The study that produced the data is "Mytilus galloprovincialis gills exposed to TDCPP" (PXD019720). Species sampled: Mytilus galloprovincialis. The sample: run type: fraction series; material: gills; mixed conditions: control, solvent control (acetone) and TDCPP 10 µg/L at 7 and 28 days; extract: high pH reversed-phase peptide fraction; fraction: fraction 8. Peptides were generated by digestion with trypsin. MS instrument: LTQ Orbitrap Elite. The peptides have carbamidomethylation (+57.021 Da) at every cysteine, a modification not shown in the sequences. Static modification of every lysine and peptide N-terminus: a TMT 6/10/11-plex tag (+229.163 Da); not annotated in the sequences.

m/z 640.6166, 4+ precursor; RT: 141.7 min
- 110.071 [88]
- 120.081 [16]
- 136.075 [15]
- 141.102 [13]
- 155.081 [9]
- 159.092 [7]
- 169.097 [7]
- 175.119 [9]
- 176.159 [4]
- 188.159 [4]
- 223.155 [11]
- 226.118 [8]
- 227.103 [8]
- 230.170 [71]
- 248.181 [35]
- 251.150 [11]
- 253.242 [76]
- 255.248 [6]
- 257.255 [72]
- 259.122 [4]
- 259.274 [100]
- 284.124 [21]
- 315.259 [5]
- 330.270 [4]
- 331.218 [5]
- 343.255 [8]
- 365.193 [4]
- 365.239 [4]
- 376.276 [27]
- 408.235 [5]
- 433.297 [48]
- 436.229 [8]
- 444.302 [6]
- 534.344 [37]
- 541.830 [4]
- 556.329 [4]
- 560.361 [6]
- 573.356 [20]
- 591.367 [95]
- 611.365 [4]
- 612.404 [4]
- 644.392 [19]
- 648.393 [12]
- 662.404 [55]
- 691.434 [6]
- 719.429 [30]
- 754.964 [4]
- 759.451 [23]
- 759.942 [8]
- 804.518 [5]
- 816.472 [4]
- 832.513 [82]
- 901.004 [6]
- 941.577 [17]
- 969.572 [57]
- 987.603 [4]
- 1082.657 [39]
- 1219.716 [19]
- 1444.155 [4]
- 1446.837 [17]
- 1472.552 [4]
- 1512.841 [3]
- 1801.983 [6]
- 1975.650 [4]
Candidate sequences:
1) TLFGALHLHLGGAPEGPAGTGK 99%
PTMs: only the fixed ones
Formula: C111[13C]8H189N29[15N]2O31
Calculated mass: 2558.4375 Da
Error: -0.1 ppm
Matched intensity: 68%
Bond coverage: 16 of 21
Protein: Dynein heavy chain, axonemal (MGAL_10B002920, A0A8B6BVQ6)
Neutral mass: 2558.437 Da
Stretches of unproven order: L10-G12, A13-E15, A18-G19
Fragment ions: immonium H at 110.071, immonium F at 120.081, internal AP-28 at 141.102, internal GP at 155.081, internal AP at 169.097, internal LH-28 at 223.155, internal GAP at 226.118, internal PE at 227.103, whole tag at 230.170, internal LH at 251.150, internal PEG at 284.124, b1 at 331.218, internal HLGG at 365.193, y1 at 376.276, y2 at 433.297, b2 at 444.302, y3 at 534.344, b8^2 at 541.830, b3-18 at 573.356, b3 at 591.367, y5-18 at 644.392, b4 at 648.393, y5 at 662.404, a5 at 691.434, b5 at 719.429, y6 at 759.451, a6 at 804.518, y7 at 816.472, b6 at 832.513, b16^2 at 901.004, a7 at 941.577, b7 at 969.572, b8 at 1082.657, b9 at 1219.716, b12 at 1446.837